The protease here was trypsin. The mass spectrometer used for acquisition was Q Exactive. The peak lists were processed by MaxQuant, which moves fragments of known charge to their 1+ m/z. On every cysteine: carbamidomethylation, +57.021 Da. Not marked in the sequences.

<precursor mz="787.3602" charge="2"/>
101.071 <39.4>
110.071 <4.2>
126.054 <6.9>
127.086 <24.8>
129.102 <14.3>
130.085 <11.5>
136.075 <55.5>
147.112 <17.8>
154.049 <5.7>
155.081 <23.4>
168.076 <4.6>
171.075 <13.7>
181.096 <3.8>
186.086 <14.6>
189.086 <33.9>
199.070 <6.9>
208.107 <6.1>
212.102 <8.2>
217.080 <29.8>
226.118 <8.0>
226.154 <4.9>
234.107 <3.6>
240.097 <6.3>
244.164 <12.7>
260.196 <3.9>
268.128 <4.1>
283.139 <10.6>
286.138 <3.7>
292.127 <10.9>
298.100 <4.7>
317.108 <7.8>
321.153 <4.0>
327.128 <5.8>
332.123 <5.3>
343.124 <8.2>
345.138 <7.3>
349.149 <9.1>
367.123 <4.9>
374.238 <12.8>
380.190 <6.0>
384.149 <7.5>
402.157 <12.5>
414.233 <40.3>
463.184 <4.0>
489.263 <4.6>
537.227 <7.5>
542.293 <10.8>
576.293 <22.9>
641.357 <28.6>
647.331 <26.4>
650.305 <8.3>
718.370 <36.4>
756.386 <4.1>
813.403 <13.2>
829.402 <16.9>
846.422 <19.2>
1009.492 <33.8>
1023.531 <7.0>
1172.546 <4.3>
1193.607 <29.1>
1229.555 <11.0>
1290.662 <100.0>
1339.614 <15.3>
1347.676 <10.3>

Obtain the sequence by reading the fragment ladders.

The neutral mass calculated from the precursor m/z 787.3602 and charge 2+ is 1572.706 Da.

The y ions, taken from the C-terminus, build up from water plus a proton (19.018):
y1 147.112: +128.094 = K
y2 260.196: +113.084 = L/I
y3 374.238: +114.042 = N
y4 489.263: +115.025 = D
y5 576.293: +87.030 = S
y6 647.331: +71.038 = A
y7 718.370: +71.039 = A
y8 846.422: +128.052 = Q
y9 1009.492: +163.070 = Y
y10 1172.546: +163.054 = Y
y11 1229.555: +57.009 = G
From the final y ion to the full peptide (MH+): 344.16 = an open gap

b series, N-terminal residue first, counted from a proton (1.007):
b2 217.080: +216.073 = a gap consistent with D + T, or E + S
b3 345.138: +128.058 = Q
b4 402.157: +57.019 = G

So far the sequence reads {216.073}QGYYQAASDNLK, with masses in place of the unread parts. I and L are not distinguished.

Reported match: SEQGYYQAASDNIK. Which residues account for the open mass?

SE weighs 216.075, for the gap of 216.073.
The peptide's calculated mass is 1572.706 Da.

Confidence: 99%
Peak annotations:
* 147.11 = y1
* 260.20 = y2
* 374.24 = y3
* 489.26 = y4
* 576.29 = y5
* 647.33 = y6
* 718.37 = y7
* 846.42 = y8
* 1009.49 = y9
* 1172.55 = y10
* 1229.56 = y11
* 217.08 = b2
* 345.14 = b3
* 402.16 = b4
* 129.10 = y1-H2O
* 130.09 = y1-NH3
* 829.40 = y8-NH3
* 1339.61 = y12-H2O
* 199.07 = b2-H2O
* 327.13 = b3-H2O
* 384.15 = b4-H2O
* 189.09 = a2
* 186.09 = QG internal
* 292.13 = YQ internal
* 317.11 = SDN internal
* 349.15 = QGY internal
* 101.07 = immonium Q
* 136.08 = immonium Y